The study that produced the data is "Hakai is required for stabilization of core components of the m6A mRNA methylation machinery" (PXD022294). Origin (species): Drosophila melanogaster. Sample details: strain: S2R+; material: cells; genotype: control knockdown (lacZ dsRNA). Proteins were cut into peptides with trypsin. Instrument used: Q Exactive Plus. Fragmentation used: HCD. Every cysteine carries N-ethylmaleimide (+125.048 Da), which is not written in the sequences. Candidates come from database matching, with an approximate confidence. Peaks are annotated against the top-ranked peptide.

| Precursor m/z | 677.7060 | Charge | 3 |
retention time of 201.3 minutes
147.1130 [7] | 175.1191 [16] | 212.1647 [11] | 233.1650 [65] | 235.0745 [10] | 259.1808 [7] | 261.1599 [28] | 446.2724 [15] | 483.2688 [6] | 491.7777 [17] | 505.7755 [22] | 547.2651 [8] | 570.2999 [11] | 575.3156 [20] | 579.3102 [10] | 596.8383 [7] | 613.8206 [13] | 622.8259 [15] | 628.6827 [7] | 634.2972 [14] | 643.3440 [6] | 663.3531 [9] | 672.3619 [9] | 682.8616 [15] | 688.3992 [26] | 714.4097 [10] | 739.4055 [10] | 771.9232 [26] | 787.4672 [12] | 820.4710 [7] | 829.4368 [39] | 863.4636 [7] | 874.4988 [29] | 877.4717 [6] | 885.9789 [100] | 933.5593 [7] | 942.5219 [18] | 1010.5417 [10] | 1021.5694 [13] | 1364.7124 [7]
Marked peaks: 175.1191 [y1], 233.1650 [a2], 261.1599 [b2], 446.2724 [y4], 505.7755 [b8++], 570.2999 [b9-H2O++], 575.3156 [y5], 579.3102 [b9++], 613.8206 [b10-H2O++], 622.8259 [b10++], 628.6827 [y16+++], 663.3531 [b11-H2O++], 672.3619 [b11++], 688.3992 [y6], 714.4097 [y12++], 771.9232 [y13++], 787.4672 [y7], 829.4368 [y14++], 874.4988 [y8], 877.4717 [y15-NH3++], 885.9789 [y15++], 942.5219 [y16++], 1010.5417 [b8], 1021.5694 [y9]
Best hit: FLIDDRLHFSVLELSAR
Match confidence: almost certain
Elemental formula: C93H147N25O26
Theoretical neutral mass: 2030.0949 Da
Precursor mass error: +0.6 ppm
Matched intensity: 78%
Cleavages seen: 12 of 16
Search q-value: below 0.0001
Measured neutral mass: 2030.096 Da
Residues whose order the peaks leave open: R6-H8, L14-A16